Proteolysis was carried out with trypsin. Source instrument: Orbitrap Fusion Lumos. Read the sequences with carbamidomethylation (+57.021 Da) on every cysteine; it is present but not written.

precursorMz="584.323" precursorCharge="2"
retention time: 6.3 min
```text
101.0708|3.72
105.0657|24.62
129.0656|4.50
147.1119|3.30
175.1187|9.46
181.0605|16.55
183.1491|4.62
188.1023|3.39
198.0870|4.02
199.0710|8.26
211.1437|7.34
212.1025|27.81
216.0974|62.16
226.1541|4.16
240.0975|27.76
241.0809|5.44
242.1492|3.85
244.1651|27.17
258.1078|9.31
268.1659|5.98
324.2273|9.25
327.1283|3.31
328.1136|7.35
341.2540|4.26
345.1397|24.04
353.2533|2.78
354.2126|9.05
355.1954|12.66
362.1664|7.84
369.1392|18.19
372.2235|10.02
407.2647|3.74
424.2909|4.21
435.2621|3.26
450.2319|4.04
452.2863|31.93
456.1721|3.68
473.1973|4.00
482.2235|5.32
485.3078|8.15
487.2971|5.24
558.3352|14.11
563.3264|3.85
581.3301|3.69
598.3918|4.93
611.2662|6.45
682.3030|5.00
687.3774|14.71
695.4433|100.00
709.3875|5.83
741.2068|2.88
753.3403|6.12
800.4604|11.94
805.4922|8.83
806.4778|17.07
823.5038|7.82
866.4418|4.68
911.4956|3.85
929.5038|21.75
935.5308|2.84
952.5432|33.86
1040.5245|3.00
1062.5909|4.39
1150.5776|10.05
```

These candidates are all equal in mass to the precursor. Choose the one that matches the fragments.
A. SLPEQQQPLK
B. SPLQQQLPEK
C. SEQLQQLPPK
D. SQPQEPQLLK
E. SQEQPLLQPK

Choose E, SQEQPLLQPK.

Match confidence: 0.99
Peak assignments:
- imm Q, 101.0708
- y1, 147.1119
- int(PL-CO), 183.1491
- a2, 188.1023
- b2-H2O, 198.0870
- b2-NH3, 199.0710
- int(PL), 211.1437
- b2, 216.0974
- y2-H2O, 226.1541
- int(QE-H2O), 240.0975
- int(LQ), 242.1492
- y2, 244.1651
- int(QE), 258.1078
- int(PLL), 324.2273
- b3-H2O, 327.1283
- b3-NH3, 328.1136
- b3, 345.1397
- y3-H2O, 354.2126
- y3-NH3, 355.1954
- y3, 372.2235
- int(QPLL), 452.2863
- b4-NH3, 456.1721
- b4, 473.1973
- y4, 485.3078
- y5, 598.3918
- y6, 695.4433
- y7-NH3, 806.4778
- y7, 823.5038
- y8, 952.5432
- y9-H2O, 1062.5909